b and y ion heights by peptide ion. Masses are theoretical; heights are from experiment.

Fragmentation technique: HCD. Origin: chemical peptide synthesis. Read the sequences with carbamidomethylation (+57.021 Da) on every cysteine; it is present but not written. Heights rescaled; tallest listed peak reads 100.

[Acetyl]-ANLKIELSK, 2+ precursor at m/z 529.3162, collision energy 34
- m/z 147.113 | abundance 45 | ann y1
- m/z 228.098 | abundance 100 | ann b2
- m/z 234.145 | abundance 62 | ann y2
- m/z 341.182 | abundance 38 | ann b3
- m/z 347.229 | abundance 31 | ann y3
- m/z 359.229 | abundance 9 | ann y6^2
- m/z 415.771 | abundance 14 | ann y7^2
- m/z 469.277 | abundance 4 | ann b4
- m/z 472.792 | abundance 37 | ann y8^2
- m/z 476.271 | abundance 25 | ann y4
- m/z 582.361 | abundance 23 | ann b5
- m/z 589.356 | abundance 71 | ann y5
- m/z 711.404 | abundance 36 | ann b6
- m/z 717.451 | abundance 93 | ann y6
- m/z 824.488 | abundance 9 | ann b7
- m/z 830.535 | abundance 28 | ann y7
- m/z 911.520 | abundance 4 | ann b8
- m/z 944.578 | abundance 9 | ann y8

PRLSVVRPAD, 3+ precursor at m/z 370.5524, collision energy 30
- m/z 134.045 | abundance 23 | ann y1
- m/z 184.126 | abundance 3 | ann b3^2
- m/z 227.642 | abundance 15 | ann b4^2
- m/z 254.161 | abundance 31 | ann b2
- m/z 302.135 | abundance 23 | ann y3
- m/z 367.245 | abundance 9 | ann b3
- m/z 404.761 | abundance 22 | ann b7^2
- m/z 453.288 | abundance 5 | ann b8^2
- m/z 454.277 | abundance 66 | ann b4
- m/z 458.236 | abundance 44 | ann y4
- m/z 488.806 | abundance 13 | ann b9^2
- m/z 506.799 | abundance 11 | ann y9^2
- m/z 553.346 | abundance 24 | ann b5
- m/z 557.304 | abundance 100 | ann y5
- m/z 656.373 | abundance 13 | ann y6
- m/z 743.405 | abundance 4 | ann y7

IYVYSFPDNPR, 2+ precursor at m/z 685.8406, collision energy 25
- m/z 175.119 | abundance 1 | ann y1
- m/z 272.172 | abundance 6 | ann y2
- m/z 277.155 | abundance 100 | ann b2
- m/z 373.185 | abundance 2 | ann y6^2
- m/z 376.223 | abundance 39 | ann b3
- m/z 386.215 | abundance 8 | ann y3
- m/z 498.233 | abundance 3 | ann y8^2
- m/z 501.242 | abundance 2 | ann y4
- m/z 539.286 | abundance 3 | ann b4
- m/z 547.767 | abundance 6 | ann y9^2
- m/z 598.294 | abundance 71 | ann y5
- m/z 626.318 | abundance 3 | ann b5
- m/z 629.299 | abundance 3 | ann y10^2
- m/z 745.363 | abundance 33 | ann y6
- m/z 773.387 | abundance 3 | ann b6
- m/z 832.395 | abundance 67 | ann y7
- m/z 995.458 | abundance 87 | ann y8
- m/z 1094.526 | abundance 57 | ann y9
- m/z 1257.590 | abundance 5 | ann y10

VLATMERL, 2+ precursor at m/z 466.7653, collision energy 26
- m/z 132.102 | abundance 7 | ann y1
- m/z 213.160 | abundance 29 | ann b2
- m/z 284.197 | abundance 4 | ann b3
- m/z 288.203 | abundance 1 | ann y2
- m/z 401.218 | abundance 1 | ann b7^2
- m/z 417.246 | abundance 3 | ann y3
- m/z 548.286 | abundance 9 | ann y4
- m/z 649.334 | abundance 24 | ann y5
- m/z 720.371 | abundance 100 | ann y6
- m/z 833.455 | abundance 14 | ann y7

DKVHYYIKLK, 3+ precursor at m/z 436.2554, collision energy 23
- m/z 147.113 | abundance 100 | ann y1
- m/z 240.632 | abundance 67 | ann b4^2
- m/z 322.164 | abundance 33 | ann b5^2
- m/z 414.255 | abundance 67 | ann y6^2
- m/z 480.257 | abundance 100 | ann b4
- m/z 482.784 | abundance 33 | ann y7^2
- m/z 501.376 | abundance 67 | ann y4
- m/z 532.319 | abundance 100 | ann y8^2
- m/z 664.439 | abundance 67 | ann y5

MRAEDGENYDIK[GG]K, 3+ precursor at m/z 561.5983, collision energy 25
- m/z 147.113 | abundance 14 | ann y1
- m/z 244.618 | abundance 1 | ann b4^2
- m/z 251.671 | abundance 2 | ann y3^2
- m/z 288.149 | abundance 4 | ann b2
- m/z 302.131 | abundance 2 | ann b5^2
- m/z 309.184 | abundance 3 | ann y4^2
- m/z 330.642 | abundance 4 | ann b6^2
- m/z 359.186 | abundance 2 | ann b3
- m/z 389.251 | abundance 28 | ann y2
- m/z 390.716 | abundance 19 | ann y5^2
- m/z 395.163 | abundance 18 | ann b7^2
- m/z 447.738 | abundance 21 | ann y6^2
- m/z 452.185 | abundance 24 | ann b8^2
- m/z 488.229 | abundance 12 | ann b4
- m/z 502.335 | abundance 38 | ann y3
- m/z 512.259 | abundance 2 | ann y7^2
- m/z 533.717 | abundance 15 | ann b9^2
- m/z 540.770 | abundance 4 | ann y8^2
- m/z 591.230 | abundance 12 | ann b10^2
- m/z 603.255 | abundance 24 | ann b5
- m/z 617.362 | abundance 100 | ann y4
- m/z 647.772 | abundance 1 | ann b11^2
- m/z 660.277 | abundance 33 | ann b6
- m/z 768.841 | abundance 4 | ann b12^2
- m/z 776.374 | abundance 9 | ann y12^2
- m/z 780.425 | abundance 39 | ann y5
- m/z 789.320 | abundance 63 | ann b7
- m/z 894.468 | abundance 18 | ann y6
- m/z 903.362 | abundance 50 | ann b8
- m/z 1066.426 | abundance 2 | ann b9
- m/z 1181.453 | abundance 5 | ann b10
- m/z 1294.537 | abundance 2 | ann b11